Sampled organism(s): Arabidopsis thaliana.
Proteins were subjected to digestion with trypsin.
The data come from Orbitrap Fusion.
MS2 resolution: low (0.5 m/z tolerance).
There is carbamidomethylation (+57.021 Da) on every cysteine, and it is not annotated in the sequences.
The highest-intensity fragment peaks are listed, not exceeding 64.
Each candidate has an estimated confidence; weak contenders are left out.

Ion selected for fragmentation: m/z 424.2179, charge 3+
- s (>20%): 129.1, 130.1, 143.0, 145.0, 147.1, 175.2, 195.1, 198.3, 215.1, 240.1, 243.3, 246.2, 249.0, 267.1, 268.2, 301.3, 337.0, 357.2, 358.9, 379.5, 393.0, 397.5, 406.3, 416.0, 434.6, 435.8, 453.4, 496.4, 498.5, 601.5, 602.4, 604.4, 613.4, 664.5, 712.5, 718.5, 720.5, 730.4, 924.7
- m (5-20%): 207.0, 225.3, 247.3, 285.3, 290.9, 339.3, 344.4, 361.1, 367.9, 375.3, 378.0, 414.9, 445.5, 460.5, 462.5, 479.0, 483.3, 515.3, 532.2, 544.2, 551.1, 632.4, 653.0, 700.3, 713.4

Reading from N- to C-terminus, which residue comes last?
Lysine, symbol K.

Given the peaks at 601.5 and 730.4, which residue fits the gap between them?
The gap equals 128.9 and corresponds to glutamate (E), which has a residue mass of 129.0.

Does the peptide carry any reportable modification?
No.

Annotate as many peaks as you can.
147.1 → y1
445.5 → y4
544.2 → y5
601.5 → y6
301.3 → y6(2+)
730.4 → y7
434.6 → y8(2+)
924.7 → y9
498.5 → y10(2+)
175.2 → b2
129.1 → y1-H2O

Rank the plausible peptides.
* SSTAGHEGVQGLK (prob. 99%)

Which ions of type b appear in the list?
b2.

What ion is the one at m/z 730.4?
The signal at m/z 730.4 is annotated y7: the last 7 residues (EGVQGLK), charge 1+.

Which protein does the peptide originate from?
DNA replication licensing factor MCM6 (MCM6, F4KAB8), residues 272 to 284; number of other genes with the same peptide: 2.

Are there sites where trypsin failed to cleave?
There are none.